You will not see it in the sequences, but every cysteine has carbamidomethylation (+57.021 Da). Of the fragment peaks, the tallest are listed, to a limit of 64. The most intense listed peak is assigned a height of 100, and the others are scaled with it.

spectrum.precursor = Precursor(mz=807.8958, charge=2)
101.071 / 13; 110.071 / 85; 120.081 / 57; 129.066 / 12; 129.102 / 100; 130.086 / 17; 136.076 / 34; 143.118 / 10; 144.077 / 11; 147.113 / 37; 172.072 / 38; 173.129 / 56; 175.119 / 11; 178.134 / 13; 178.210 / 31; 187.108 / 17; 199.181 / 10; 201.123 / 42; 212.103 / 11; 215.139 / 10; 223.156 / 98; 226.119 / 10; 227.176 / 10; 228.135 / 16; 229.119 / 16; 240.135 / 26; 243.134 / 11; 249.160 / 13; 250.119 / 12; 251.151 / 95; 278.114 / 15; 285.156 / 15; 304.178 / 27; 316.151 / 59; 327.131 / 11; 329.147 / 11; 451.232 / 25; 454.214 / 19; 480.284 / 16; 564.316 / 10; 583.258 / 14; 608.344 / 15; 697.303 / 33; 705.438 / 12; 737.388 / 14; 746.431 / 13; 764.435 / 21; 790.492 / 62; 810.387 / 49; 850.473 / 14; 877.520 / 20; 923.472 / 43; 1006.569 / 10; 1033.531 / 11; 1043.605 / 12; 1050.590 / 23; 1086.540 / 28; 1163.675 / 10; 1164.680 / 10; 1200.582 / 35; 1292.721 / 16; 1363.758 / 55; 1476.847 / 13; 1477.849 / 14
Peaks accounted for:
147.113: y1 +K
454.214: y3 +CF
583.258: y4 +E
697.303: y5 +N
810.387: y6 +I
923.472: y7 +I
1086.540: y8 +Y
1200.582: y9 +N
201.123: b2 +SL
316.151: b3 +D
129.102: y1-H2O
130.086: y1-NH3
173.129: a2
329.147: int DVN
120.081: imm F
136.076: imm Y
Leading candidate: SLDVNYIINECFK [0.99]
Calculated monoisotopic mass: 1613.7759 Da | Mass error: +0.7 ppm | Intensity explained: 38% | Order not shown by the fragments: S1-L2, C11-F12

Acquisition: Source species: Borreliella burgdorferi.